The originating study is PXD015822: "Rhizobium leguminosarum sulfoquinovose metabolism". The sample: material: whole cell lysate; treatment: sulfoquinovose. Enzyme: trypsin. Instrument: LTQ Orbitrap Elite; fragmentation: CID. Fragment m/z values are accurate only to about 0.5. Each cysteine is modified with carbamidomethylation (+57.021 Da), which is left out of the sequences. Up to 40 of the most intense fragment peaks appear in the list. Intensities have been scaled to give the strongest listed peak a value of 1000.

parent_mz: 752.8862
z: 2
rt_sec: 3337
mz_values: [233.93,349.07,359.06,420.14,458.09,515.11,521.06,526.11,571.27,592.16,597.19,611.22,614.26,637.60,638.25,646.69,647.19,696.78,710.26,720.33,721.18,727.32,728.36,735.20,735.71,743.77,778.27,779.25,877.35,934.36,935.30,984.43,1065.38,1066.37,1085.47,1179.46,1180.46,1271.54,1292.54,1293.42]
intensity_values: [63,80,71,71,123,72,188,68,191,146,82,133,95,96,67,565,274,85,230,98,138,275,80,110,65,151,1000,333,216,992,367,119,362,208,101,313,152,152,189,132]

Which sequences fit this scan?
IVINMGVGEATADSK
Probability correct: 0.99

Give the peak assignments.
233.93 y2, 349.07 y3, 420.14 y4, 521.06 y5, 592.16 y6, 721.18 y7, 778.27 y8, 877.35 y9, 934.36 y10, 1065.38 y11, 1179.46 y12, 1292.54 y13, 646.69 y13(2+), 696.78 y14(2+), 571.27 b5, 727.32 b7, 984.43 b10, 1085.47 b11, 1271.54 b13, 611.22 b6-NH3, 710.26 b7-NH3, 743.77 precursor-H2O(2+), 728.36 b7+i, 779.25 y8+i, 935.30 y10+i, 1066.37 y11+i, 1180.46 y12+i, 1293.42 y13+i

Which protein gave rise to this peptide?
Large ribosomal subunit protein uL5 (rplE, B5ZYU7, Rhizobium leguminosarum), residues 40 to 54; it is shared, with other genes numbering 1.

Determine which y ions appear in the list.
y2, y3, y4, y5, y6, y7, y8, y9, y10, y11, y12, y13 and y14.

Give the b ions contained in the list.
b5, b7, b10, b11 and b13.